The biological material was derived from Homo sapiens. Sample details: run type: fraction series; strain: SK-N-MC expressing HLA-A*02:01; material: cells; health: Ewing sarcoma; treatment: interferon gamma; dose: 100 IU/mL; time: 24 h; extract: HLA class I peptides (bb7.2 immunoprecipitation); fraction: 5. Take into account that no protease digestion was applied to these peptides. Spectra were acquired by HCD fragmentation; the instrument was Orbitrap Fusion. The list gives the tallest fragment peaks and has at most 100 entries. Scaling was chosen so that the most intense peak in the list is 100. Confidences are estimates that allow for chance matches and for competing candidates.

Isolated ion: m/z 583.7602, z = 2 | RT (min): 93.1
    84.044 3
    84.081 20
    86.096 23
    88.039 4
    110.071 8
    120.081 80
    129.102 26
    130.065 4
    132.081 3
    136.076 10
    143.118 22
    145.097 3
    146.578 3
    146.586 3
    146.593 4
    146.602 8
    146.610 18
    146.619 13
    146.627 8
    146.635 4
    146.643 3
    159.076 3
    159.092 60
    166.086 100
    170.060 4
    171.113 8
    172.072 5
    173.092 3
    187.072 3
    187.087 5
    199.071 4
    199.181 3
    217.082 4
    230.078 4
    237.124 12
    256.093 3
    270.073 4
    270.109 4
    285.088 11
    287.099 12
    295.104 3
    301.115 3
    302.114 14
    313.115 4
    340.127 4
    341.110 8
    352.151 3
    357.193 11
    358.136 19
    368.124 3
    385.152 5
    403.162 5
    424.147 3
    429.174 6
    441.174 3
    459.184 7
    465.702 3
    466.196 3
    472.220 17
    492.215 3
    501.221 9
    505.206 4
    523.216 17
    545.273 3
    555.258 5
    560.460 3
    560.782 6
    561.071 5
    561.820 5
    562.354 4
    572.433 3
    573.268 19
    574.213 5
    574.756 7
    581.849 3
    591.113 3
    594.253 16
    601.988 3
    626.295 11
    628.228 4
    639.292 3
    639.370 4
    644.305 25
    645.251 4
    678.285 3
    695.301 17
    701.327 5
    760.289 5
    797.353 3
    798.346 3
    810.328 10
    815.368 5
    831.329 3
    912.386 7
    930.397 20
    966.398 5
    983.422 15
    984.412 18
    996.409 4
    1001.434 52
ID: GLWDTAGNDAF
Assignment confidence: high
PTMs: none
Molecular formula: C52H71N13O18
Mass error: +1.6 ppm
Share of listed intensity explained: 70%
Backbone bonds with an ion: 9 of 10
From protein: Rho-related GTP-binding protein RhoH (RHOH, Q15669)
Protein's organism: Homo sapiens
Marked peaks: 86.096 -> Imm-L/I, 88.039 -> Imm-D, 120.081 -> Imm-F, 143.118 -> a2, 145.097 -> int(TA-CO), 159.076 -> int(DA-CO), 159.092 -> Imm-W, 166.086 -> y1, 171.113 -> b2, 172.072 -> int(GN), 173.092 -> int(TA), 187.072 -> int(DA), 199.071 -> int(DT-H2O), 217.082 -> int(DT), 230.078 -> int(ND), 237.124 -> y2, 287.099 -> int(GND), 301.115 -> int(NDA), 302.114 -> int(WD), 352.151 -> y3, 357.193 -> b3, 358.136 -> int(AGND), 385.152 -> int(WDT-H2O), 403.162 -> int(WDT), 466.196 -> y4, 472.220 -> b4, 505.206 -> y5-H2O, 523.216 -> y5, 545.273 -> a5, 555.258 -> b5-H2O, 573.268 -> b5, 574.756 -> precursor-H2O 2+, 594.253 -> y6, 626.295 -> b6-H2O, 644.305 -> b6, 695.301 -> y7, 701.327 -> b7, 797.353 -> b8-H2O, 798.346 -> b8-NH3, 810.328 -> y8, 815.368 -> b8, 912.386 -> b9-H2O, 930.397 -> b9, 983.422 -> b10-H2O, 984.412 -> b10-NH3, 996.409 -> y9, 1001.434 -> b10